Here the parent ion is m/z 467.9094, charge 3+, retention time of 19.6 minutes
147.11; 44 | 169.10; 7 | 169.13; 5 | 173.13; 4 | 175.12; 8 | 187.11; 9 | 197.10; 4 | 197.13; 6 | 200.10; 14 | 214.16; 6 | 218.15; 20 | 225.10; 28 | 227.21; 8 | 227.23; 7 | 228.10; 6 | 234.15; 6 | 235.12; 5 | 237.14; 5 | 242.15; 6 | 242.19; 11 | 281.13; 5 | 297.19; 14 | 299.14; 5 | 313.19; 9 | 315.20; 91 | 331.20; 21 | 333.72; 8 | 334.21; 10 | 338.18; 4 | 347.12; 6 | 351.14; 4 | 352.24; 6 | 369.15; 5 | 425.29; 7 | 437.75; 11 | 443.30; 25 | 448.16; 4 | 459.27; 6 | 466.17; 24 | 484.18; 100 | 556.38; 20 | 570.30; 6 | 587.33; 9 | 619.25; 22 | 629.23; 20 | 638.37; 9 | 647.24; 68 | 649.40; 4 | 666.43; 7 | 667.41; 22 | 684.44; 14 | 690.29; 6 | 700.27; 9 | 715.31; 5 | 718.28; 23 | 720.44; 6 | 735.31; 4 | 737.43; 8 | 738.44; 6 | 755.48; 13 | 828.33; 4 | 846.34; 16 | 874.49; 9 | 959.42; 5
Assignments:
m/z 147.11: y1
m/z 218.15: y2
m/z 315.20: y3
m/z 443.30: y4
m/z 556.38: y5
m/z 684.44: y6
m/z 755.48: y7
m/z 225.10: b2
m/z 369.15: b4
m/z 484.18: b5
m/z 647.24: b6
m/z 718.28: b7
m/z 846.34: b8
m/z 959.42: b9
m/z 297.19: y3-H2O
m/z 425.29: y4-H2O
m/z 667.41: y6-NH3
m/z 334.21: y6-NH3++
m/z 351.14: b4-H2O
m/z 466.17: b5-H2O
m/z 629.23: b6-H2O
m/z 700.27: b7-H2O
m/z 828.33: b8-H2O
m/z 197.10: a2
m/z 619.25: a6
m/z 690.29: a7
m/z 169.10: int. PA
m/z 200.10: int. AQ
m/z 214.16: int. QL-CO
m/z 242.15: int. QL
m/z 242.19: int. LK
m/z 313.19: int. AQL
m/z 347.12: int. SGSD
Call: HSGSDYAQLKPAK - almost certain, 99%
Modifications: none; Formula: C61H96N18O20; Precursor mass error: +1.1 ppm; Share of listed intensity explained: 76%; Bond coverage: 10 of 12; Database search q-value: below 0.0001; Species: Danio rerio; Order not fixed by the main ion series: H1-S2, G3-S4

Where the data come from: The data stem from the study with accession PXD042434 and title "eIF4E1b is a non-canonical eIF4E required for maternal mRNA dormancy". Organism: Danio rerio. Proteins were proteolysed with trypsin. Method used for fragmentation: HCD.